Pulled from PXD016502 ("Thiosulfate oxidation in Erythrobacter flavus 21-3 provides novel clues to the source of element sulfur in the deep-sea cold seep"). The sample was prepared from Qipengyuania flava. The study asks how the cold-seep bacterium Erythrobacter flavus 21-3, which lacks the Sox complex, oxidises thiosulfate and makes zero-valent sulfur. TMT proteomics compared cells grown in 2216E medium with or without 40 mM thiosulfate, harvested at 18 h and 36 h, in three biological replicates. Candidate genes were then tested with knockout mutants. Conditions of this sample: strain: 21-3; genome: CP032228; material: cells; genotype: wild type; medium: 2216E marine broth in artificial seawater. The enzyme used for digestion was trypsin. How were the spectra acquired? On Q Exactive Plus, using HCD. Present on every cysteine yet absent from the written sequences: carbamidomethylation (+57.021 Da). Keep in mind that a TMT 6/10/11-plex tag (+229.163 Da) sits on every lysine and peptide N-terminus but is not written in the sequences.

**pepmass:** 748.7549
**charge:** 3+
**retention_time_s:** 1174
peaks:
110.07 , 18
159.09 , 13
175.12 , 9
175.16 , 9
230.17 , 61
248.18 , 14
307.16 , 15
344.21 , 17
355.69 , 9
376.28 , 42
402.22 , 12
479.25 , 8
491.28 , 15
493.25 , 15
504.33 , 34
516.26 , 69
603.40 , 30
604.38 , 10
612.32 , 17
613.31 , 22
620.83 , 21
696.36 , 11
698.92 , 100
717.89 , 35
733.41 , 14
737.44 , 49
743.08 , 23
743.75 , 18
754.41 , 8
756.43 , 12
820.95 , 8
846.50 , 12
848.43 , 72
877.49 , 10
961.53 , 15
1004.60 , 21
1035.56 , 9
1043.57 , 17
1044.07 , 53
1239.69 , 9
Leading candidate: NFIEDHVRPAVPTYK
Certainty: very high
Modifications: only the fixed ones | Theoretical neutral mass: 2243.2468 Da | Precursor error: -1.8 ppm | Matched intensity: 56% | Cleavages seen: 9 of 14 | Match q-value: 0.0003
Fragment ions: imm(H) at 110.07 | whole tag at 230.17 | b1 at 344.21 | y1 at 376.28 | b2 at 491.28 | b6^2+ at 493.25 | b8-NH3^2+ at 612.32 | b8^2+ at 620.83 | b10-NH3^2+ at 696.36 | y10^2+ at 698.92 | b4 at 733.41 | y4 at 737.44 | p-NH3^3+ at 743.08 | b11^2+ at 754.41 | y11^2+ at 756.43 | y12^2+ at 820.95 | b5 at 848.43 | y13^2+ at 877.49 | y7 at 1004.60